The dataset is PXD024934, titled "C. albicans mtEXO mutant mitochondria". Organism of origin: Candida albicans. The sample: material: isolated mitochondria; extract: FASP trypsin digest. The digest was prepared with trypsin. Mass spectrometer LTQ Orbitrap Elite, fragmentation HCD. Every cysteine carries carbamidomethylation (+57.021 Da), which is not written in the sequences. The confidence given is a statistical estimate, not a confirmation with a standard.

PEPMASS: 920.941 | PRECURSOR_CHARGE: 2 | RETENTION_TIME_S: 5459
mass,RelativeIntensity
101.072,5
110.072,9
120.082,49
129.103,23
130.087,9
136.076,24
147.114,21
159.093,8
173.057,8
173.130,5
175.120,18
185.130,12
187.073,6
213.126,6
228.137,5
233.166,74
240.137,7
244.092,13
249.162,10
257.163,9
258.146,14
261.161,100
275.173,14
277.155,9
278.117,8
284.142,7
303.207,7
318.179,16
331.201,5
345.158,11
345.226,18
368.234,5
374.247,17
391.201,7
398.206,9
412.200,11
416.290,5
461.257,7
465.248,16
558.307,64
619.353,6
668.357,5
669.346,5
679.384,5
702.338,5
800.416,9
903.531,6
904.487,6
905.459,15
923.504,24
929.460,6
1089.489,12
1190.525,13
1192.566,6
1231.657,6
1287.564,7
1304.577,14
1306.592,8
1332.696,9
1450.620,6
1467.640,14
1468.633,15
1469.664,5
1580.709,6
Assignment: IFIYNTCENQPWQK (0.99)
Mods: only the fixed ones
Calculated monoisotopic mass: 1839.8614 Da
Measured neutral mass: 1839.867 Da
Residues the ladder does not order: I1-F2, N9-Q10
Fragment ions:
| m/z | ion |
|---|---|
| 147.114 | y1 |
| 275.173 | y2 |
| 461.257 | y3 |
| 558.307 | y4 |
| 800.416 | y6 |
| 929.460 | y7 |
| 1089.489 | y8 |
| 1190.525 | y9 |
| 1304.577 | y10 |
| 1467.640 | y11 |
| 261.161 | b2 |
| 374.247 | b3 |
| 129.103 | y1-18 |
| 130.087 | y1-17 |
| 257.163 | y2-18 |
| 258.146 | y2-17 |
| 669.346 | y5-17 |
| 1287.564 | y10-17 |
| 1450.620 | y11-17 |
| 233.166 | a2 |
| 244.092 | int EN |
| 249.162 | int IY-28 |
| 277.155 | int IY |
| 278.117 | int YN |
| 284.142 | int PW |
| 391.201 | int IYN |
| 412.200 | int QPW |
| 101.072 | Imm-Q |
| 120.082 | Imm-F |
| 136.076 | Imm-Y |
| 159.093 | Imm-W |
| 1468.633 | y11 isotope |